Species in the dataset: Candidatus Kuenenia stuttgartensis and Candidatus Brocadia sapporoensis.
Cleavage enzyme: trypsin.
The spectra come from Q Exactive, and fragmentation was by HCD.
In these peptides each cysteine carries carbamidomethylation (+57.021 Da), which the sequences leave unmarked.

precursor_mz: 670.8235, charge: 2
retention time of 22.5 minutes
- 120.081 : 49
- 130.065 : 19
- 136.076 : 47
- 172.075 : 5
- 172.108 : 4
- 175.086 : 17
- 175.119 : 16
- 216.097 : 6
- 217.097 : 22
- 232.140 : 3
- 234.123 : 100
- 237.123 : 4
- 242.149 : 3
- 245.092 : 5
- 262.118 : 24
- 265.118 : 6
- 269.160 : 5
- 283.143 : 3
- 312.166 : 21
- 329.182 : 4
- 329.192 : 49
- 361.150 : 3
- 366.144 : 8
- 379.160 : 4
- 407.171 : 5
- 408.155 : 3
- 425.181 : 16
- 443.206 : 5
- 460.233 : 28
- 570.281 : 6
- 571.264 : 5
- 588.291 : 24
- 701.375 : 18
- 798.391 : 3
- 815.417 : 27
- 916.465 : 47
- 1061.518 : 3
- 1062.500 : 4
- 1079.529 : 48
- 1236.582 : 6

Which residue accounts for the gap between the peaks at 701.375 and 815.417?
The distance between the peaks is 114.042, which fits the residue mass of asparagine (N), 114.043.

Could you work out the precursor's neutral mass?
1339.632 Da, calculated as (m/z − 1.00728) × 2.

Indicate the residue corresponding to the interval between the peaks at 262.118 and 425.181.
The gap equals 163.063 and corresponds to tyrosine (Y), which has a residue mass of 163.063.

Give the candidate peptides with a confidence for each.
NFYTNLQMPGR, 0.99

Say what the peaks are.
234.123,a2+
120.081,imm(F)
329.192,y3+
1079.529,y9+
916.465,y8+
136.076,imm(Y)
460.233,y4+
815.417,y7+
588.291,y5+
262.118,b2+
312.166,y3-NH3+
701.375,y6+
175.119,y1+
425.181,b3+
216.097,TN internal
265.118,YT internal
407.171,b3-H2O+
571.264,y5-NH3+
245.092,b2-NH3+
443.206,y4-NH3+
237.123,YT-CO internal
1062.500,y9-NH3+
329.182,TNL internal
379.160,YTN internal
232.140,y2+
408.155,b3-NH3+
242.149,LQ internal
1061.518,y9-H2O+
361.150,YTN-H2O internal
798.391,y7-NH3+

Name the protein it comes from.
Putative VacJ lipoprotein (vacJ, Q1Q2A2, Kuenenia stuttgartiensis), residues 179 to 189.

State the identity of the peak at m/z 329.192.
m/z 329.192 is due to y3+, that is, the last 3 residues (PGR), charge 1+.

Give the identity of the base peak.
The peak at m/z 234.123 is assigned to a2+, which represents the first 2 residues (NF), charge 1+, minus CO.

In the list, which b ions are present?
b2 and b3.